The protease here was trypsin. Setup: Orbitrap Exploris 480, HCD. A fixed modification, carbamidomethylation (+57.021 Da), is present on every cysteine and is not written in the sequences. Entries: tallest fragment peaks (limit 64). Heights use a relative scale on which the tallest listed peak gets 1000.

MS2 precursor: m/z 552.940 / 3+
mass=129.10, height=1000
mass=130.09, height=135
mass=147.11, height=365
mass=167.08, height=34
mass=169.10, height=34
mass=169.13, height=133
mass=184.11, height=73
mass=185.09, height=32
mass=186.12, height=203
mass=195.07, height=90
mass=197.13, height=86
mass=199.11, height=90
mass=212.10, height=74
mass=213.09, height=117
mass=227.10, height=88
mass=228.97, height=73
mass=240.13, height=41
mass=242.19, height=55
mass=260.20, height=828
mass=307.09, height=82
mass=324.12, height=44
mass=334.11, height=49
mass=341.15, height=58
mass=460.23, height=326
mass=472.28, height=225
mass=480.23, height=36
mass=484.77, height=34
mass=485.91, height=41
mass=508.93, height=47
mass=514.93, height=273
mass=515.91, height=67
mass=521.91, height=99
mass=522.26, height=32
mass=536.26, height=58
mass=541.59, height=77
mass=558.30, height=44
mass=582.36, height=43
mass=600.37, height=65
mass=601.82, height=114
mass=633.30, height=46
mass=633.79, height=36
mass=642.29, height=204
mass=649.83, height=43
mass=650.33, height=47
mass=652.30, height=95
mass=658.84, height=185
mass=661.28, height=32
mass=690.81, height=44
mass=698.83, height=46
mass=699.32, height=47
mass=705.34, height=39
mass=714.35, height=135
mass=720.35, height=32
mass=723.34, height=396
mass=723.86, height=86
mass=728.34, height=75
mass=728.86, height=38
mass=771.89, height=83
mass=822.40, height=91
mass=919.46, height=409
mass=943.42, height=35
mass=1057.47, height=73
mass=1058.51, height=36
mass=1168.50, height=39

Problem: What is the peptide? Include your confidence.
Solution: NPENSEEEKKPDIK
Probability: 99%

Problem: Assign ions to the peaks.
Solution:
147.11 y1 +K
260.20 y2 +I
472.28 y4 +PD
600.37 y5 +K
558.30 y9(2+)
601.82 y10(2+) +S
658.84 y11(2+) +N
771.89 y13(2+) +PE
514.93 y13(3+)
212.10 b2 +NP
341.15 b3 +E
129.10 y1-H2O
130.09 y1-NH3
242.19 y2-H2O
582.36 y5-H2O
484.77 y8-H2O(2+)
649.83 y11-H2O(2+)
650.33 y11-NH3(2+)
714.35 y12-H2O(2+)
195.07 b2-NH3
324.12 b3-NH3
1168.50 b10-NH3
184.11 a2